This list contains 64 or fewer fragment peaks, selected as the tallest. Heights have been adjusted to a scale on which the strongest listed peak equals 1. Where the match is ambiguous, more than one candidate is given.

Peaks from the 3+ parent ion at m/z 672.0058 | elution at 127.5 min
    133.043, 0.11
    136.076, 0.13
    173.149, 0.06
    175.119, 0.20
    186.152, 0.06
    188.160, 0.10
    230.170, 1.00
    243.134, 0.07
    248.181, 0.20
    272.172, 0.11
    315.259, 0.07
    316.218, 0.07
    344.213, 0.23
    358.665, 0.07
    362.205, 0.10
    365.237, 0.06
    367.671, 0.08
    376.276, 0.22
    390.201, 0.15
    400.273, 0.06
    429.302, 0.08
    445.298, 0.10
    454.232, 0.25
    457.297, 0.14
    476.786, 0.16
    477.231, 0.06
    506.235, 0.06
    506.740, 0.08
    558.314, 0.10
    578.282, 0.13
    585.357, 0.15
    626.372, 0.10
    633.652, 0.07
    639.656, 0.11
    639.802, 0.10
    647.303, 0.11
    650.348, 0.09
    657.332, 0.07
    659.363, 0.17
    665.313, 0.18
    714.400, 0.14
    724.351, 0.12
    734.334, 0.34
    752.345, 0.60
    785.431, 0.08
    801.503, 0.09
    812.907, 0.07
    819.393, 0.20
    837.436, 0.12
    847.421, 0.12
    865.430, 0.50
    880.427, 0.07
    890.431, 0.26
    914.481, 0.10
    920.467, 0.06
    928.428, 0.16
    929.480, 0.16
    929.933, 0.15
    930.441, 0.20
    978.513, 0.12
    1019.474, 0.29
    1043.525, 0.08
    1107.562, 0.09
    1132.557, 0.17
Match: [TMT6plex]-C[Carbamidomethyl]STSSLLEAC[Carbamidomethyl]TFRRP
Confidence: 0.99
Modifications: a TMT 6/10/11-plex tag on the N-terminus, carbamidomethylation on C1 and carbamidomethylation on C10 | Chemical formula: C81[13C]4H141N24[15N]O27S2 | Calculated mass: 2012.9975 Da | Precursor mass error: -0.9 ppm | Intensity explained: 57% | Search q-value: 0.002 | Source protein: Serotransferrin (TF, P02787) | Position in protein: 684-698 | Neutral mass: 2012.996 Da | Residues whose order the peaks leave open: A9-R13, R14-P15
Peaks accounted for:
    133.043, 0.11 = imm(C(cam))
    136.076, 0.13 = unassigned
    173.149, 0.06 = unassigned
    175.119, 0.20 = unassigned
    186.152, 0.06 = unassigned
    188.160, 0.10 = unassigned
    230.170, 1.00 = tag ion
    243.134, 0.07 = internal LE
    248.181, 0.20 = unassigned
    272.172, 0.11 = y(2)
    315.259, 0.07 = unassigned
    316.218, 0.07 = unassigned
    344.213, 0.23 = unassigned
    358.665, 0.07 = unassigned
    362.205, 0.10 = a(1)
    365.237, 0.06 = unassigned
    367.671, 0.08 = unassigned
    376.276, 0.22 = unassigned
    390.201, 0.15 = b(1)
    400.273, 0.06 = unassigned
    429.302, 0.08 = unassigned
    445.298, 0.10 = unassigned
    454.232, 0.25 = y(7)(2+)
    457.297, 0.14 = unassigned
    476.786, 0.16 = unassigned
    477.231, 0.06 = b(2)
    506.235, 0.06 = unassigned
    506.740, 0.08 = unassigned
    558.314, 0.10 = y(4)-17
    578.282, 0.13 = b(3)
    585.357, 0.15 = unassigned
    626.372, 0.10 = unassigned
    633.652, 0.07 = unassigned
    639.656, 0.11 = unassigned
    639.802, 0.10 = unassigned
    647.303, 0.11 = b(4)-18
    650.348, 0.09 = unassigned
    657.332, 0.07 = unassigned
    659.363, 0.17 = y(5)-17
    665.313, 0.18 = b(4)
    714.400, 0.14 = unassigned
    724.351, 0.12 = a(5)
    734.334, 0.34 = b(5)-18
    752.345, 0.60 = b(5)
    785.431, 0.08 = unassigned
    801.503, 0.09 = unassigned
    812.907, 0.07 = y(14)(2+)
    819.393, 0.20 = y(6)-17
    837.436, 0.12 = a(6)
    847.421, 0.12 = b(6)-18
    865.430, 0.50 = b(6)
    880.427, 0.07 = unassigned
    890.431, 0.26 = y(7)-17
    914.481, 0.10 = unassigned
    920.467, 0.06 = unassigned
    928.428, 0.16 = unassigned
    929.480, 0.16 = unassigned
    929.933, 0.15 = unassigned
    930.441, 0.20 = unassigned
    978.513, 0.12 = b(7)
    1019.474, 0.29 = y(8)-17
    1043.525, 0.08 = unassigned
    1107.562, 0.09 = b(8)
    1132.557, 0.17 = y(9)-17

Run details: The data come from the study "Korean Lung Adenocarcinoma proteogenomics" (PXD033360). Organism of origin: Homo sapiens. Conditions of this sample: material: lung tissue; clinical group: never-smoker lung adenocarcinoma without EGFR or ALK alteration; extract: tryptic peptides, high-pH reversed-phase fraction, global proteome; fraction: 21. Proteolytic enzyme: trypsin. Fragmentation was carried out by HCD, with Q Exactive as the instrument.